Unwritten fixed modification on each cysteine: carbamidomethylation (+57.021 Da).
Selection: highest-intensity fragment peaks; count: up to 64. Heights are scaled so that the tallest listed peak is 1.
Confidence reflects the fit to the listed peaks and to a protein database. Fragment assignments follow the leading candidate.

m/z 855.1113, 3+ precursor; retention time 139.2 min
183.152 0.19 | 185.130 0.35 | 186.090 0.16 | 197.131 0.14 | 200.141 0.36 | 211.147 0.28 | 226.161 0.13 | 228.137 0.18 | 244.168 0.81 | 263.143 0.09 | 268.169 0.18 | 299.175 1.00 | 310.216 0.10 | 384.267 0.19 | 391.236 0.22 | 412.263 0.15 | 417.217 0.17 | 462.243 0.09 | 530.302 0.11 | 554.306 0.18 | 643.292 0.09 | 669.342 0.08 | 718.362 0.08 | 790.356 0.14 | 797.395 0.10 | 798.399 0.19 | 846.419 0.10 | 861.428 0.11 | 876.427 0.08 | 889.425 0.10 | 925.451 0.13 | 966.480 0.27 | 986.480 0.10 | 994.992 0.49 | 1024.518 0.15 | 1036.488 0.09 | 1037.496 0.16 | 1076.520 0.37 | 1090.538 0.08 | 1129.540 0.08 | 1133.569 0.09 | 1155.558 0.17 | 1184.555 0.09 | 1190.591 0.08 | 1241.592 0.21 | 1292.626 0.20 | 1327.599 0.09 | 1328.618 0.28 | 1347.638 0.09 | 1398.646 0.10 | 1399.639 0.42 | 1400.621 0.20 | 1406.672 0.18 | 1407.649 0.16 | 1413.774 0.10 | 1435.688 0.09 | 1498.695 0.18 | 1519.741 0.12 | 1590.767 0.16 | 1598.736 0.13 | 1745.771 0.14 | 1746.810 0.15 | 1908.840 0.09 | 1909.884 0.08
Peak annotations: 299.175 (b3); 244.168 (y2); 994.992 (y17++); 1076.520 (y18++); 200.141 (int(NL-CO)); 185.130 (b2); 211.147 (int(PL)); 966.480 (y16++); 391.236 (y3); 1292.626 (y10); 384.267 (a4); 183.152 (int(PL-CO)); 268.169 (int(GPL)); 228.137 (int(NL)); 1406.672 (y11); 554.306 (y4); 1155.558 (y9); 186.090 (int(AN)); 1590.767 (y13); 1024.518 (y8); 412.263 (b4); 925.451 (y7); 1519.741 (y12); 861.428 (y14++); 797.395 (y6); 986.480 (y17-NH3++); 462.243 (int(ANLY)); 669.342 (y5)
Call: IANLYGPLMALNHMVQQDYFPK
Confidence in the match: firm, 99%
Calculated mass: 2562.2763 Da
Mass error: +13.9 ppm
Matched intensity: 60%
Backbone bonds with an ion: 18 of 21
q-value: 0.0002
Protein: Ran GTPase-activating protein 1 (RANGAP1, P46060)
Residues: 532-553
Protein's organism: Homo sapiens
Cleavage: one end was not made by the enzyme
Order taken from the database: I1-A2, P7-L8, P21-K22

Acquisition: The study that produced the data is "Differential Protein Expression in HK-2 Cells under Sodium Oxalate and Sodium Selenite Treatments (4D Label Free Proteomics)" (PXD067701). The sample was taken from Homo sapiens. The sample: strain: HK-2; material: cells. Protease used: trypsin. Instrument: Q Exactive; fragmentation: HCD.